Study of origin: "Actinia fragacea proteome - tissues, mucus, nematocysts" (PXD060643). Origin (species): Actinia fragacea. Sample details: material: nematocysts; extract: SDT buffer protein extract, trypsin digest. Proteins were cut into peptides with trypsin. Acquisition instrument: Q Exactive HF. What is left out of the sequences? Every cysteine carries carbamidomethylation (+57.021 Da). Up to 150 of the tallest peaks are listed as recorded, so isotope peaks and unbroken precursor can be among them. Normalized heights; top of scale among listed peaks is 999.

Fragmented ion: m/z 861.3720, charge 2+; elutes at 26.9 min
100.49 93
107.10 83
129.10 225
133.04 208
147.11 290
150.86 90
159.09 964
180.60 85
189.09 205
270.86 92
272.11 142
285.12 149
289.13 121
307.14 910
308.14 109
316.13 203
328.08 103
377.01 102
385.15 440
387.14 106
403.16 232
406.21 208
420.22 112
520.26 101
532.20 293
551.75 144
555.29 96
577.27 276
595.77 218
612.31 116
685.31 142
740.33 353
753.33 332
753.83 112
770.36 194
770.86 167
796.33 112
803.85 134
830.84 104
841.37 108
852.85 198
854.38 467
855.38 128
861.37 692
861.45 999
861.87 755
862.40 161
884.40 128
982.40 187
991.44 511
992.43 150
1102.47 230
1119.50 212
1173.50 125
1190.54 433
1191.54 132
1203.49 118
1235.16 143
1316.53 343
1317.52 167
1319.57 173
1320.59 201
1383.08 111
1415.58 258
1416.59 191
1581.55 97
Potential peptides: {"DTWEAQHNYGNVCK": "very strong"}
Modifications: only the fixed ones
Precursor error: +1.8 ppm
Explained intensity: 72%
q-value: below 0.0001
Protein: GRIP and coiled-coil domain-containing protein 2-like (LOC116301995, A0A6P8IJG5)
Protein positions: 2115-2128
Precursor neutral mass: 1720.729 Da
Order not shown by the fragments: none
Assigned peaks: y1-H2O+ 129.10 | C(cam) immonium 133.04 | y1+ 147.11 | W immonium 159.09 | a2+ 189.09 | y2-H2O+ 289.13 | y2+ 307.14 | y2+ 13C 308.14 | WE internal 316.13 | b3-H2O+ 385.15 | b3+ 403.16 | y3+ 406.21 | y4+ 520.26 | b4+ 532.20 | y5+ 577.27 | y10++ 595.77 | y6+ 740.33 | y12++ 753.33 | y12++ 13C 753.83 | y13++ 803.85 | p-NH3++ 852.85 | y7+ 854.38 | y7+ 13C 855.38 | p++ 861.37 | p++ 13C 861.87 | b8+ 982.40 | y8+ 991.44 | y8+ 13C 992.43 | y9-NH3+ 1102.47 | y9+ 1119.50 | y10-NH3+ 1173.50 | y10+ 1190.54 | y10+ 13C 1191.54 | b11+ 1316.53 | b11+ 13C 1317.52 | y11+ 1319.57 | b12+ 1415.58 | b12+ 13C 1416.59